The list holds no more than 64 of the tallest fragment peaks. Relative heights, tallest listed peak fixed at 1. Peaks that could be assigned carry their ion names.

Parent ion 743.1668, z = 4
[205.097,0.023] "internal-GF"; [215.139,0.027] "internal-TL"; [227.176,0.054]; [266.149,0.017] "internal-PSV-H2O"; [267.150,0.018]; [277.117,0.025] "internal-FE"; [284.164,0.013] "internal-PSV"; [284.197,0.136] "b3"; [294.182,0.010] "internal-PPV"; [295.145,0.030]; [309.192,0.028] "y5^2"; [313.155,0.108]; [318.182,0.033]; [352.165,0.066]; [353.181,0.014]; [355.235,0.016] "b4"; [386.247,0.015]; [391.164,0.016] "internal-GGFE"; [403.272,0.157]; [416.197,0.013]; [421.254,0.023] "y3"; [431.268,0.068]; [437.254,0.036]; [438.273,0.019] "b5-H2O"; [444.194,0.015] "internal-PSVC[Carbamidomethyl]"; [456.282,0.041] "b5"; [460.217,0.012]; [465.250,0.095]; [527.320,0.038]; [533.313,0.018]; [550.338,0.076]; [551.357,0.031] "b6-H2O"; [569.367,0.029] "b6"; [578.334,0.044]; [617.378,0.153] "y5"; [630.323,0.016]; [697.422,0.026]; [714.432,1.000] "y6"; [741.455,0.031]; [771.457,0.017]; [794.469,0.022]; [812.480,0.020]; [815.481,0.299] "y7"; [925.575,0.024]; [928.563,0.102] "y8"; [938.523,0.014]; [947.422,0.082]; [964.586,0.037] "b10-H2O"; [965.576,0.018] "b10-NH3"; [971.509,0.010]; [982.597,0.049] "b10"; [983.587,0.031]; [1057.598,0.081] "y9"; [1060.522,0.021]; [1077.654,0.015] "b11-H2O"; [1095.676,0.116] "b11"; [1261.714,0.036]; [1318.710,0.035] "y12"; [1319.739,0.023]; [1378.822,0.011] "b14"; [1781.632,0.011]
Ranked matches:
1) AVLATLKPSTLPSVC[Carbamidomethyl]LGGFEITPPVVFR [0.99]
Mods: carbamidomethylation on C15; Formula: C138H225N33O37S; Mass error: -2.7 ppm; Cleavages seen: 14 of 27; Protein match: Nucleophosmin (npm1a, E7FCU0); Location: 68-95; Order taken from the database: A1-L3, K7-T10, P12-V14, C15-L16, G17-F19, P24-V25, V26-R28

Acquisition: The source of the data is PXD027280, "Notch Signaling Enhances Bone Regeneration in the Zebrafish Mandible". Origin (species): Danio rerio. Recorded for this sample: material: regenerating mandible tissue. The proteins were cleaved with trypsin. Instrument = Q Exactive HF. Charge deconvolution was applied to those fragments whose charge was readable.